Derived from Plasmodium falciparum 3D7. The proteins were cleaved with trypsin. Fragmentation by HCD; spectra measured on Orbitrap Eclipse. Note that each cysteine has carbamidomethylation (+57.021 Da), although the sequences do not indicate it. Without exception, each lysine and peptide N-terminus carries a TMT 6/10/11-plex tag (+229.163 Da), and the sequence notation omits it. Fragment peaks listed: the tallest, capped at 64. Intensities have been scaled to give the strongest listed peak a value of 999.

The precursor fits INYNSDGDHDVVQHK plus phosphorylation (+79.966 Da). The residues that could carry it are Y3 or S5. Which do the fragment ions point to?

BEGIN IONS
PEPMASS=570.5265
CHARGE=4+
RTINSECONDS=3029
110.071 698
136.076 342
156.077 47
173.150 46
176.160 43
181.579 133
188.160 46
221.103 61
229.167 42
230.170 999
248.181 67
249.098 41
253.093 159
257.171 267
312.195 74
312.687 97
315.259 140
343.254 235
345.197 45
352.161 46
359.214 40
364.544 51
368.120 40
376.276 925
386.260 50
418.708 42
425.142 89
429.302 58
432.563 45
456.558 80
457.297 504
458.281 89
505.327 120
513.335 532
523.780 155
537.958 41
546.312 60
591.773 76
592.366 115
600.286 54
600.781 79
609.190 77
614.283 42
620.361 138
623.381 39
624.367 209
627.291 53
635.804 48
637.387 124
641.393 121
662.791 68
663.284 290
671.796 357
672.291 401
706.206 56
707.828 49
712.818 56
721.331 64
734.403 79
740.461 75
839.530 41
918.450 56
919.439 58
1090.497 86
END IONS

The peptide is INYNS(ph)DGDHDVVQHK, with the modification on S5. Localization to S5 is in line with b3+ at 620.361 and b4+ at 734.403; localization to Y3 is not.

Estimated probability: 0.99
Peak assignments: 230.17 -> intact tag, 376.28 -> y1+, 110.07 -> Imm-H, 513.34 -> y2+, 457.30 -> b2+, 672.29 -> b10-H3PO4++ iso1, 671.80 -> b10-H3PO4++, 136.08 -> Imm-Y, 257.17 -> y2++, 343.25 -> b1+, 624.37 -> y3-NH3+, 253.09 -> DH internal, 315.26 -> a1+, 620.36 -> b3+, 641.39 -> y3+, 592.37 -> a3+, 312.69 -> y3-NH3++, 425.14 -> DGDH internal, 1090.50 -> b8-H3PO4+, 734.40 -> b4+, 740.46 -> y4+, 721.33 -> b11-H3PO4++, 546.31 -> y7++, 429.30 -> a2+, 918.45 -> b6-H3PO4+, 364.54 -> y7+++, 352.16 -> HDV internal, 614.28 -> b9-H3PO4++, 839.53 -> y5+, 368.12 -> DHD internal, 623.38 -> y3-H2O+